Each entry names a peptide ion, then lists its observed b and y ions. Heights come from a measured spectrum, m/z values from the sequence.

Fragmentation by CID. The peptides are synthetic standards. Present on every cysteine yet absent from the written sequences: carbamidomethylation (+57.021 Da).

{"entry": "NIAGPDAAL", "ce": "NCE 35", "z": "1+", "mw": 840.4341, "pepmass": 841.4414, "data": [[228.134, 0.1, "b2"], [274.176, 0.3, "y3"], [299.171, 1.4, "b3"], [356.193, 1.4, "b4"], [389.203, 0.2, "y4"], [453.246, 0.7, "b5"], [486.256, 24.5, "y5"], [543.277, 63.9, "y6"], [568.273, 7.6, "b6"], [614.314, 100.0, "y7"], [639.310, 23.0, "b7"], [710.347, 85.7, "b8"], [727.398, 5.4, "y8"]]}

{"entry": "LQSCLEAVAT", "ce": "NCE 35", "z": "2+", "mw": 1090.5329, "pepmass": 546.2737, "data": [[191.103, 16.5, "y2"], [242.150, 77.4, "b2"], [290.171, 2.4, "y3"], [329.182, 7.3, "b3"], [361.208, 14.7, "y4"], [489.213, 11.5, "b4"], [490.251, 17.3, "y5"], [602.297, 18.6, "b5"], [603.335, 7.3, "y6"], [731.339, 46.2, "b6"], [763.365, 2.9, "y7"], [802.376, 33.0, "b7"], [850.398, 42.7, "y8"], [901.445, 100.0, "b8"], [972.482, 20.0, "b9"], [978.456, 0.4, "y9"]]}

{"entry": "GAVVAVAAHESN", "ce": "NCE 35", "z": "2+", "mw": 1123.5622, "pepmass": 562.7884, "data": [[220.093, 5.5, "y2"], [228.134, 8.2, "b3"], [327.203, 15.2, "b4"], [349.135, 7.7, "y3"], [364.172, 1.2, "y7²⁺"], [398.240, 25.9, "b5"], [449.225, 9.7, "y9²⁺"], [453.246, 12.7, "b10²⁺"], [486.194, 30.5, "y4"], [496.762, 31.6, "b11²⁺"], [497.308, 93.2, "b6"], [534.278, 10.3, "y11²⁺"], [557.231, 12.5, "y5"], [568.345, 4.8, "b7"], [628.269, 34.5, "y6"], [639.382, 32.8, "b8"], [727.337, 26.3, "y7"], [776.441, 20.6, "b9"], [798.374, 32.4, "y8"], [897.442, 8.6, "y9"], [905.484, 23.7, "b10"], [992.516, 100.0, "b11"], [996.511, 1.2, "y10"]]}

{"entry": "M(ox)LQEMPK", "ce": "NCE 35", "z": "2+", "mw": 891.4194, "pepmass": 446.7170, "data": [[147.113, 5.5, "y1"], [244.166, 51.9, "y2"], [261.127, 24.1, "b2"], [316.657, 3.3, "y5²⁺"], [373.199, 3.4, "y6²⁺"], [375.206, 16.9, "y3"], [389.185, 16.7, "b3"], [504.249, 29.2, "y4"], [518.228, 13.5, "b4"], [632.307, 100.0, "y5"], [649.268, 32.2, "b5"], [745.391, 11.9, "y6"], [746.321, 15.3, "b6"]]}

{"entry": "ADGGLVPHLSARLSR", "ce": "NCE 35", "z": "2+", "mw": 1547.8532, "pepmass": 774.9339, "data": [[244.093, 0.1, "b3"], [262.151, 0.2, "y2"], [301.114, 0.2, "b4"], [374.193, 0.1, "b8²⁺"], [375.235, 0.5, "y3"], [401.748, 0.1, "y7²⁺"], [414.198, 0.7, "b5"], [470.278, 0.2, "y8²⁺"], [474.251, 0.1, "b10²⁺"], [509.769, 0.5, "b11²⁺"], [513.267, 0.5, "b6"], [518.804, 7.5, "y9²⁺"], [531.336, 0.2, "y4"], [568.338, 1.4, "y10²⁺"], [602.373, 0.3, "y5"], [610.320, 0.1, "b7"], [624.880, 0.4, "y11²⁺"], [644.362, 0.2, "b13²⁺"], [653.391, 0.6, "y12²⁺"], [681.902, 100.0, "y13²⁺"], [687.878, 0.3, "b14²⁺"], [689.405, 0.8, "y6"], [739.415, 0.5, "y14²⁺"], [747.378, 0.5, "b8"], [802.489, 0.6, "y7"], [860.462, 0.6, "b9"], [939.548, 0.4, "y8"], [947.495, 0.3, "b10"], [1018.532, 0.8, "b11"], [1036.601, 4.6, "y9"], [1135.669, 0.2, "y10"], [1174.633, 0.4, "b12"], [1248.754, 0.1, "y11"], [1287.717, 0.2, "b13"], [1305.775, 0.1, "y12"], [1362.796, 0.1, "y13"], [1374.749, 0.9, "b14"], [1477.823, 0.1, "y14"]]}

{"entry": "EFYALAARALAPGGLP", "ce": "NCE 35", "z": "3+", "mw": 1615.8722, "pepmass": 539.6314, "data": [[229.155, 1.3, "y2"], [277.118, 0.6, "b2"], [343.198, 0.5, "y4"], [426.259, 4.0, "y9²⁺"], [440.182, 13.7, "b3"], [440.250, 13.7, "y5"], [461.743, 23.4, "b8²⁺"], [461.777, 23.4, "y10²⁺"], [497.261, 16.1, "b9²⁺"], [497.296, 16.1, "y11²⁺"], [511.219, 15.8, "b4"], [511.287, 15.8, "y6"], [553.803, 2.7, "b10²⁺"], [553.838, 2.7, "y12²⁺"], [589.322, 14.4, "b11²⁺"], [589.356, 14.4, "y13²⁺"], [624.303, 2.0, "b5"], [624.372, 2.0, "y7"], [670.888, 0.4, "y14²⁺"], [694.870, 23.7, "b14²⁺"], [695.340, 23.7, "b6"], [695.409, 23.7, "y8"], [744.422, 3.4, "y15²⁺"], [751.412, 100.0, "b15²⁺"], [766.377, 0.3, "b7"], [851.510, 0.3, "y9"], [922.478, 0.4, "b8"], [922.547, 0.4, "y10"], [993.515, 1.0, "b9"], [993.584, 1.0, "y11"], [1106.599, 14.5, "b10"], [1106.668, 14.5, "y12"], [1177.636, 7.1, "b11"], [1177.705, 7.1, "y13"], [1388.732, 0.2, "b14"]]}

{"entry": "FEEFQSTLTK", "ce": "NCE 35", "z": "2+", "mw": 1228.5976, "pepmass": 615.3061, "data": [[248.160, 5.6, "y2"], [277.118, 43.0, "b2"], [339.195, 0.5, "y6²⁺"], [361.245, 6.0, "y3"], [406.161, 19.7, "b3"], [462.292, 10.9, "y4"], [477.251, 1.4, "y8²⁺"], [541.772, 2.0, "y9²⁺"], [549.324, 33.1, "y5"], [553.229, 10.4, "b4"], [677.383, 26.2, "y6"], [681.288, 11.9, "b5"], [768.320, 3.6, "b6"], [824.451, 44.5, "y7"], [869.368, 2.7, "b7"], [953.494, 100.0, "y8"], [982.452, 5.0, "b8"], [1082.536, 4.9, "y9"], [1083.499, 6.5, "b9"]]}

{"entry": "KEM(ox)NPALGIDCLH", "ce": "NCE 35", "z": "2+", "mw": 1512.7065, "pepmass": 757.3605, "data": [[258.145, 3.4, "b2"], [269.161, 5.4, "y2"], [344.160, 0.5, "b6²⁺"], [405.180, 6.3, "b3"], [414.208, 0.3, "y7²⁺"], [429.191, 28.6, "y3"], [429.213, 28.6, "b8²⁺"], [498.253, 3.4, "y9²⁺"], [519.223, 14.8, "b4"], [543.268, 5.5, "b10²⁺"], [544.218, 46.3, "y4"], [555.274, 1.6, "y10²⁺"], [616.276, 39.4, "b5"], [623.284, 13.6, "b11²⁺"], [628.792, 2.6, "y11²⁺"], [657.302, 15.2, "y5"], [679.826, 10.4, "b12²⁺"], [687.313, 19.3, "b6"], [693.313, 22.9, "y12²⁺"], [714.324, 100.0, "y6"], [800.397, 50.8, "b7"], [827.408, 38.5, "y7"], [857.419, 7.9, "b8"], [898.445, 8.2, "y8"], [970.503, 31.9, "b9"], [995.498, 75.1, "y9"], [1085.530, 36.0, "b10"], [1109.541, 15.9, "y10"], [1245.560, 9.7, "b11"], [1256.576, 11.2, "y11"], [1358.644, 78.3, "b12"], [1385.619, 9.5, "y12"]]}